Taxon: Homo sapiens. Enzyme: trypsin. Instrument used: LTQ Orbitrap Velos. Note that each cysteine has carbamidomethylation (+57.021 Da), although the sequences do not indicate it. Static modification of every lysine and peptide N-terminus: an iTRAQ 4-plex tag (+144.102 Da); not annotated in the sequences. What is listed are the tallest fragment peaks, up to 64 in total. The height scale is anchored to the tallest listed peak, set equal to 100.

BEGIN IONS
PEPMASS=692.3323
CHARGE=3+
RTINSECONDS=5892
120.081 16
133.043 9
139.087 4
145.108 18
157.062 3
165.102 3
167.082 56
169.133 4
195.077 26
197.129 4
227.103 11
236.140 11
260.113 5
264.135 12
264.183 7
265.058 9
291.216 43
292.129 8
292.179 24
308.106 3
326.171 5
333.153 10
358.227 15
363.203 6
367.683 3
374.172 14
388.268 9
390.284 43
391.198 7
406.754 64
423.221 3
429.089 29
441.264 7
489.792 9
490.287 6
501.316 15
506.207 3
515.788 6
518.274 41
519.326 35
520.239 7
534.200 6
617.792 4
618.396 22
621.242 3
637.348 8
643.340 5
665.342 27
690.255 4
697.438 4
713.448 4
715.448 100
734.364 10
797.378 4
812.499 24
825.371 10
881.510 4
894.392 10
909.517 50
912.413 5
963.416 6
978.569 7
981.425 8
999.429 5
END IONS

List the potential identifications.
FPEFCSSPS(+79.97)PPVEVK, 98%

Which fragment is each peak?
120.08  Imm-F
133.04  Imm-C(cam)
145.11  intact tag
169.13  int(PV-CO)
197.13  int(PV)
227.10  int(PE)
264.18  a1
265.06  int(PS(+79.97))
291.22  y1
292.18  b1
308.11  int(FC)
326.17  int(PVE)
358.23  y5(2+)
374.17  int(PEF)
390.28  y2
406.75  y6(2+)
423.22  int(PPVE)
441.26  y7-H3PO4(2+)
489.79  y8-H3PO4(2+)
490.29  y8-H3PO4(2+) M+1
501.32  y3-H2O
518.27  b3
519.33  y3
534.20  int(PEFC)
618.40  y4
621.24  int(PEFCS)
637.35  a4
665.34  b4
697.44  y5-H2O
715.45  y5
797.38  a5
812.50  y6
825.37  b5
894.39  b6-H2O
912.41  b6
978.57  y8-H3PO4
981.43  b7-H2O
999.43  b7